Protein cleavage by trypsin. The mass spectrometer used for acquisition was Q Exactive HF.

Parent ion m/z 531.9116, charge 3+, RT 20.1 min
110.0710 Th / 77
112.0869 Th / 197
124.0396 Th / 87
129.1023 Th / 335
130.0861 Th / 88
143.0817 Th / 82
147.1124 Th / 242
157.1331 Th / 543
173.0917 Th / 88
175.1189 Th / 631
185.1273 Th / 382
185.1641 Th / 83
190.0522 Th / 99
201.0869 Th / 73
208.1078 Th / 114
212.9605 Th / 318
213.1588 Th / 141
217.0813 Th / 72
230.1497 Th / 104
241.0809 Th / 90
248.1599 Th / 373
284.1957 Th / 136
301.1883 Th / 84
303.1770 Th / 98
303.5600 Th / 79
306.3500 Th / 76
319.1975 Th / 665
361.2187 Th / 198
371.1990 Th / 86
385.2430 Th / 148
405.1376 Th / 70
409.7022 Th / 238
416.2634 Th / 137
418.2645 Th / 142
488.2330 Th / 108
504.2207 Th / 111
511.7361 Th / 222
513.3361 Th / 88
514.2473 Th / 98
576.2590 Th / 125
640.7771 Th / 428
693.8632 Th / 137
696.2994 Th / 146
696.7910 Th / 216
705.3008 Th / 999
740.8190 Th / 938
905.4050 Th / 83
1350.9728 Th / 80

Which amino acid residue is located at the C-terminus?
That is arginine (R).

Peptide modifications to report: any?
Yes - propionamide on C7.

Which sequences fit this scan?
* LAEEESC(pam)REDVSR (confident)

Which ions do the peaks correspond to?
175.12 [y1]; 361.22 [y3]; 511.74 [y8^2+]; 576.26 [y9^2+]; 640.78 [y10^2+]; 705.30 [y11^2+]; 740.82 [y12^2+]; 185.13 [b2]; 696.30 [y11-H2O^2+]; 696.79 [y11-NH3^2+]; 157.13 [a2]; 173.09 [AE-CO internal]; 201.09 [AE internal]; 217.08 [ES internal]; 112.09 [immonium R-NH3]

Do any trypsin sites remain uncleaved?
Total missed: 1 (after R8).

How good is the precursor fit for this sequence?
Error +1.8 ppm vs. calculated m/z 531.9106.

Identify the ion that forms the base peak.
The signal at m/z 705.3008 corresponds to y11^2+, namely the last 11 residues (EEESCREDVSR), charge 2+.

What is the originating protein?
Golgi apparatus protein 1 (GLG1, A0AAA9SE43), residues 118 to 130.